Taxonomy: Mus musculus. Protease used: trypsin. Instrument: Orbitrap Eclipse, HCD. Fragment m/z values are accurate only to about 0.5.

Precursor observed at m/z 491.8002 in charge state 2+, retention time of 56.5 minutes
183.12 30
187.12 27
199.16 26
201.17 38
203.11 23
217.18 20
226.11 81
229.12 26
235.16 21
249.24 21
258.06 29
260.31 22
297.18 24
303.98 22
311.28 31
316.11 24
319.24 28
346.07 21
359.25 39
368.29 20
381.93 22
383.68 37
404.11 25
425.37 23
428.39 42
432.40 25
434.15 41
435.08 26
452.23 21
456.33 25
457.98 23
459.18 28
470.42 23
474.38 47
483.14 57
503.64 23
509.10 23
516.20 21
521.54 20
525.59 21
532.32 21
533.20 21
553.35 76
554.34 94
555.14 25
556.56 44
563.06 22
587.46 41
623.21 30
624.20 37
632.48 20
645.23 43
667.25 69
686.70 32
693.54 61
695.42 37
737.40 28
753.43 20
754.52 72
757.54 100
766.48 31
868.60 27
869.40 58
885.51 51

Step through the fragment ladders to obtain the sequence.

The precursor sits at m/z 491.8002 with charge 2+, so the neutral mass is 981.586 Da.

We read the y series from the C-terminus, starting from water plus a proton (19.018):
y2 260.31: +241.29 = maybe K/Q + L/I; order not shown
y3 359.25: +98.94 = V
y4 474.38: +115.13 = D
y5 587.46: +113.08 = L/I
y6 686.70: +99.24 = V
y7 757.54: +70.84 = A
y8 885.51: +127.97 = K/Q
Last y ion to MH+: 97.08 = P

b series, N-terminal residue first, counted from a proton (1.007):
b2 226.11: +225.10 = maybe K/Q + P; order not shown
b3 297.18: +71.07 = A
b? 624.20: +327.02 = an unread stretch
Last b -> MH+ - H2O (whole peptide): 340.38 = an unread stretch

Putting the steps together: P(K/Q)AVLDV{241.29}. This is not a full sequence. Each L may be isoleucine.

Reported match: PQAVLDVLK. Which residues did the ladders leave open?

Gap 241.29 -> LK (241.179)
The whole peptide comes to 981.586 Da, against 981.586 measured.

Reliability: secure
Peak labels: 226.11 = b2, 260.31 = y2, 297.18 = b3, 359.25 = y3, 456.33 = y4-H2O, 474.38 = y4, 483.14 = p-H2O++, 587.46 = y5, 624.20 = b6, 686.70 = y6, 757.54 = y7, 885.51 = y8